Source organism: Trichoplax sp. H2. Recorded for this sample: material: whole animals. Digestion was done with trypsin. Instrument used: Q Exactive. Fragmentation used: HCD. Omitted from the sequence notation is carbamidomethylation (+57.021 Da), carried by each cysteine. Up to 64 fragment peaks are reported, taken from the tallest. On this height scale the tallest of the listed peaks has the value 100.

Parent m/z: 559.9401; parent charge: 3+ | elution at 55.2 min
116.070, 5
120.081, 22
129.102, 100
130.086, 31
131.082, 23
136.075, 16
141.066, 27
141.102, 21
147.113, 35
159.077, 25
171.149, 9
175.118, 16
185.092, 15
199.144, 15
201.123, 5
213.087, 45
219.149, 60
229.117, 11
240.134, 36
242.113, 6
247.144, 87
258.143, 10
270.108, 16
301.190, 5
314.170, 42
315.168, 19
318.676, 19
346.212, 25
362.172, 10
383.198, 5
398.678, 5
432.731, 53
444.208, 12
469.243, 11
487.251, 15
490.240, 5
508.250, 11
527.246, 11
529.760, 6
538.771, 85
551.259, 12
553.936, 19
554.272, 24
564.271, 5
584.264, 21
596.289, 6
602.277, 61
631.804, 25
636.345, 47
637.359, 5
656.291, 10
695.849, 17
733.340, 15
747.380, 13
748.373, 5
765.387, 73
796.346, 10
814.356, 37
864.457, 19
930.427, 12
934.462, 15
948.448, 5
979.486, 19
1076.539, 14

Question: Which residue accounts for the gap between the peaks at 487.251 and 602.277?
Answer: Observed 115.026, residue mass 115.027, matched to aspartate (D).

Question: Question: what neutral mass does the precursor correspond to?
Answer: The neutral mass is 1676.798 Da, from (m/z − 1.00728) × 3.

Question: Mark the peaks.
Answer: 147.113 [y1]; 636.345 [y5]; 318.676 [y5^2]; 765.387 [y6]; 383.198 [y6^2]; 864.457 [y7]; 432.731 [y7^2]; 979.486 [y8]; 490.240 [y8^2]; 1076.539 [y9]; 538.771 [y9^2]; 596.289 [y10^2]; 631.804 [y11^2]; 695.849 [y12^2]; 159.077 [b2]; 487.251 [b5]; 602.277 [b6]; 814.356 [b8]; 129.102 [y1-H2O]; 130.086 [y1-NH3]; 258.143 [y2-H2O]; 315.168 [y3-H2O]; 747.380 [y6-H2O]; 141.066 [b2-H2O]; 270.108 [b3-H2O]; 469.243 [b5-H2O]; 584.264 [b6-H2O]; 796.346 [b8-H2O]; 398.678 [b8-H2O^2]; 131.082 [a2]; 553.936 [precursor-H2O^3]; 185.092 [internal DP-CO]; 201.123 [internal VE-CO]; 213.087 [internal DP]; 229.117 [internal VE]; 444.208 [internal EKAD]; 120.081 [F immonium]; 554.272 [precursor-H2O^3+i]

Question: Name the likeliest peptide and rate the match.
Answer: GTEKADPDVEFRGEK
Chance of being right: 99%

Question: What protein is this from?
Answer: Aminopeptidase (TRIADDRAFT_63531, B3RHX6, Trichoplax adhaerens), residues 2 to 16.

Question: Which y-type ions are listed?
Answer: y1, y5, y6, y7, y8, y9, y10, y11 and y12.